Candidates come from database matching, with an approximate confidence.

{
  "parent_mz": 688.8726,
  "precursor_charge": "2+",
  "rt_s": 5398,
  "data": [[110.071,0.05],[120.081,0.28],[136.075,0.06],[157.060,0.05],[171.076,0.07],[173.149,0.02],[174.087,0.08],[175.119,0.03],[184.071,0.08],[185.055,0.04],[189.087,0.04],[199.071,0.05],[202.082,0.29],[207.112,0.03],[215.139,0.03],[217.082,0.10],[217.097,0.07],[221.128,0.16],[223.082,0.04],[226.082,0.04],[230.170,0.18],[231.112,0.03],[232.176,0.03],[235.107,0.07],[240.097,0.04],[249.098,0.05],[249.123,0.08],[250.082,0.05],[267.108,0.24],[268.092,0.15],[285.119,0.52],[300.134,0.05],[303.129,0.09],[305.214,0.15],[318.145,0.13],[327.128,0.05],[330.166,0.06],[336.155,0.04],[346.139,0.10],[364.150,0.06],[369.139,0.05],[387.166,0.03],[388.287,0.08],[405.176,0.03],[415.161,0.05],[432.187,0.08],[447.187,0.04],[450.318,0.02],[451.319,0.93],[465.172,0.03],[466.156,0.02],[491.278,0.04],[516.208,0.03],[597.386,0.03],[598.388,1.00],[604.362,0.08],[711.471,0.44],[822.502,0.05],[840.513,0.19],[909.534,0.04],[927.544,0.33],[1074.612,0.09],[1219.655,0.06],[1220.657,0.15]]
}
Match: NSTFSELFK(+304.21)
Reliability: confident, 99%
PTMs: a TMTpro tag on K9
Chemical formula: C57[13C]7H98N12[15N]2O19
Monoisotopic mass: 1375.7308 Da
Explained intensity: 75%
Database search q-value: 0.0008
Observed mass: 1375.731 Da
Residues the ladder does not order: N1-S2
Peak annotations: Imm-F at 120.081, internal ST-H2O at 171.076, a2 at 174.087, b2-H2O at 184.071, b2-NH3 at 185.055, internal ST at 189.087, internal SE-H2O at 199.071, b2 at 202.082, internal FS-CO at 207.112, internal SE at 217.082, internal FS-H2O at 217.097, internal TF-CO at 221.128, internal TF-H2O at 231.112, internal FS at 235.107, internal TF at 249.123, b3-H2O at 285.119, b3 at 303.129, cleaved tag at 305.214, internal STF-H2O at 318.145, internal SEL at 330.166, internal STF at 336.155, internal FSE-H2O at 346.139, internal FSE at 364.150, b4-H2O at 432.187, y1 at 451.319, y2 at 598.388, y3 at 711.471, y4-H2O at 822.502, y4 at 840.513, y5-H2O at 909.534, y5 at 927.544, y6 at 1074.612

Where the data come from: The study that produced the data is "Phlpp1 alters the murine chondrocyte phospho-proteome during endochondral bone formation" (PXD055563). Species sampled: Mus musculus. The sample: material: chondrocytes; extract: total protein (unenriched); fraction: 04. Digestion was done with trypsin. Instrument for these spectra: Orbitrap Fusion Lumos.